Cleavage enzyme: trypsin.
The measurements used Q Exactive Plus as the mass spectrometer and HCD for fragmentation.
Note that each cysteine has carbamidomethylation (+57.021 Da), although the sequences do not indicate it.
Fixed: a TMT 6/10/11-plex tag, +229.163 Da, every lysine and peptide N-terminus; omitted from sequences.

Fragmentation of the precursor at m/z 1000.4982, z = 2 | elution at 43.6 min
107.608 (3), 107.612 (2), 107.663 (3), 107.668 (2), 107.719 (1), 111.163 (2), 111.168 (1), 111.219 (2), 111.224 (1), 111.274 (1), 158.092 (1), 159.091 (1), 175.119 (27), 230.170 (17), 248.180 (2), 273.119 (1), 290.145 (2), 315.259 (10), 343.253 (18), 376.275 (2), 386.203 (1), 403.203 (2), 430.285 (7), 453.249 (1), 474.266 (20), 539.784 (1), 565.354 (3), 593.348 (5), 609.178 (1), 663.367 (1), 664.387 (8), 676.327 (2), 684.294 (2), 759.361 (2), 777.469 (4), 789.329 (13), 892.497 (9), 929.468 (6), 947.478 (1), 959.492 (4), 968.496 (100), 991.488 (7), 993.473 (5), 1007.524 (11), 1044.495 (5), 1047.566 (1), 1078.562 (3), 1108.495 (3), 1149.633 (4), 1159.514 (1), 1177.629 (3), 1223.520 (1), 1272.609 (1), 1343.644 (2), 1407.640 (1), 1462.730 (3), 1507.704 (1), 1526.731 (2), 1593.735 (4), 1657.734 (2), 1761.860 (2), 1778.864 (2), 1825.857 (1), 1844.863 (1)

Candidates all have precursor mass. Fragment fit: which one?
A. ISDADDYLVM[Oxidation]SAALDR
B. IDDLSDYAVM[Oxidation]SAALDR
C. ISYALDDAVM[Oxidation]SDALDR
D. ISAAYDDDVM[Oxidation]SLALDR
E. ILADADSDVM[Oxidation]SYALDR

Choice C (ISYALDDAVM[Oxidation]SDALDR). The b and y ions that match come to 8 for A, 7 for B, 20 for C, 8 for D and 7 for E.

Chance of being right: 99%
Peak labels:
158.092: y1-NH3+
175.119: y1+
230.170: tag ion
273.119: y2-NH3+
290.145: y2+
315.259: a1+
343.253: b1+
386.203: y3-NH3+
430.285: b2+
474.266: y4+
565.354: a3+
593.348: b3+
664.387: b4+
676.327: y6+
759.361: y7-CH4SO+
777.469: b5+
892.497: b6+
929.468: y9-CH4SO+
968.496: p-CH4SO++
991.488: p-H2O++
993.473: y9+
1007.524: b7+
1044.495: y10-CH4SO+
1078.562: b8+
1108.495: y10+
1149.633: a9+
1159.514: y11-CH4SO+
1177.629: b9+
1223.520: y11+
1272.609: y12-CH4SO+
1343.644: y13-CH4SO+
1407.640: y13+
1462.730: b12-CH4SO+
1526.731: b12+
1593.735: y15-CH4SO+
1657.734: y15+
1825.857: b15+